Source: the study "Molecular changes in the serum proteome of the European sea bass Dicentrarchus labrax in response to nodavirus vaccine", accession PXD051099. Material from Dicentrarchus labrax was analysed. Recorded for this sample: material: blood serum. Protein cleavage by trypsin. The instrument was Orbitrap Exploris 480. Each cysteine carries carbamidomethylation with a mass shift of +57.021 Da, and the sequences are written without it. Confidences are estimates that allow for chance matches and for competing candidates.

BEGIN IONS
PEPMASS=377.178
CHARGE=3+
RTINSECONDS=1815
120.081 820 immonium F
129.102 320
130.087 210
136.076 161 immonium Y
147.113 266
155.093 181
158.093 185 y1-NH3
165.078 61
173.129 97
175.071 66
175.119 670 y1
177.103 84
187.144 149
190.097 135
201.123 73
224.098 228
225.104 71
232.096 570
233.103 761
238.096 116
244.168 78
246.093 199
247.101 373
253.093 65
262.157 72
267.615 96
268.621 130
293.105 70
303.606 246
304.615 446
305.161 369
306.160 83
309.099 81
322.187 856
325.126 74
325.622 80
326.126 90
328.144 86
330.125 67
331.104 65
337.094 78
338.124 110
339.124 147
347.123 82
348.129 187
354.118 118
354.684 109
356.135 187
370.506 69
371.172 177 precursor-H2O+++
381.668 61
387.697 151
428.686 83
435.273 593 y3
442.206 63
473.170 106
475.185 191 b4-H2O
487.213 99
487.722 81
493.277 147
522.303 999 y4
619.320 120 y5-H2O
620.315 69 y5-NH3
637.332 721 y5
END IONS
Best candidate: VDYDDSFLR - probable
PTMs: none
Calculated monoisotopic mass: 1128.5088 Da
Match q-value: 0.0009
Protein: Ig-like domain-containing protein (lsr, A0A8C4DDS2)
Residues: 562-570
Species: Dicentrarchus labrax
Stretches of unproven order: V1-D4, F7-L8